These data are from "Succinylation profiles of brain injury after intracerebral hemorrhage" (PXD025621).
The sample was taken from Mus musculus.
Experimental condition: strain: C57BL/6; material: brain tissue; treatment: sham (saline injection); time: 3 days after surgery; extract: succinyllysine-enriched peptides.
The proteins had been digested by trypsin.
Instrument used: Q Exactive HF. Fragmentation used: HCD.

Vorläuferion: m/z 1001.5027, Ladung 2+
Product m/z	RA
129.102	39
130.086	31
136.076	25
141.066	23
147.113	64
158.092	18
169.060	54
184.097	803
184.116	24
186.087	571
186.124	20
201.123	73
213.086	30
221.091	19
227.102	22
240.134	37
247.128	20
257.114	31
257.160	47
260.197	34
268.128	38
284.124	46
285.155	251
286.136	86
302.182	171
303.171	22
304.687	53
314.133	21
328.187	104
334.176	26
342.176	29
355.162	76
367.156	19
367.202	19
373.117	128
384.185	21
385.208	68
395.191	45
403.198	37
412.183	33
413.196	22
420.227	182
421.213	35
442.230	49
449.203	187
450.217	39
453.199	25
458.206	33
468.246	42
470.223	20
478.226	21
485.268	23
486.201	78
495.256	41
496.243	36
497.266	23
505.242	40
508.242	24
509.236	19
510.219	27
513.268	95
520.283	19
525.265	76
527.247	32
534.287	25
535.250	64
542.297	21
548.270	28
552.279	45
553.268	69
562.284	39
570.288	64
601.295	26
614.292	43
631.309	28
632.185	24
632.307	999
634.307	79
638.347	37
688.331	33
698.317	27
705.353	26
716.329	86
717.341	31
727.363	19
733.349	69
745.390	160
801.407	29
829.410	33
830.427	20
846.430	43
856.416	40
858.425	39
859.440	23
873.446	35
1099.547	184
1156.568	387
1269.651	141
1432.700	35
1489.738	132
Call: ANVK(succ)GYLGPEQLPDC(cam)LK (0.99)
PTMs: succinylation on K4 and carbamidomethylation on C15
Formula: C88H140N22O29S
Mass error: +1.6 ppm
Share of listed intensity explained: 68%
Bond coverage: 14 of 16
Organism: Mus musculus
Residues the ladder does not order: A1-N2, P9-E10
Peak annotations: 129.102 y1-H2O, 130.086 y1-NH3, 136.076 imm. Y, 147.113 y1, 158.092 a2, 169.060 b2-NH3, 186.087 b2, 213.086 internal PD, 221.091 internal GY, 227.102 internal PE, 257.160 a3, 260.197 y2, 268.128 b3-NH3, 284.124 internal GPE, 285.155 b3, 328.187 internal VK(succ), 334.176 internal GYL, 355.162 internal PEQ, 373.117 internal PDC(cam), 385.208 internal VK(succ)G, 403.198 y3-NH3, 412.183 internal GPEQ, 420.227 y3, 442.230 internal NVK(succ), 449.203 internal K(succ)GY, 468.246 internal PEQL, 485.268 a4, 486.201 internal LPDC(cam), 495.256 b4-H2O, 496.243 b4-NH3, 513.268 b4, 535.250 y4, 542.297 a5, 548.270 internal VK(succ)GY, 552.279 b5-H2O, 553.268 b5-NH3, 562.284 internal K(succ)GYL, 570.288 b5, 614.292 y5-H2O, 632.307 y5, 705.353 a6, 716.329 b6-NH3, 733.349 b6, 745.390 y6, 829.410 b7-NH3, 846.430 b7, 856.416 y7-NH3, 873.446 y7, 1099.547 y9, 1156.568 y10, 1269.651 y11, 1432.700 y12, 1489.738 y13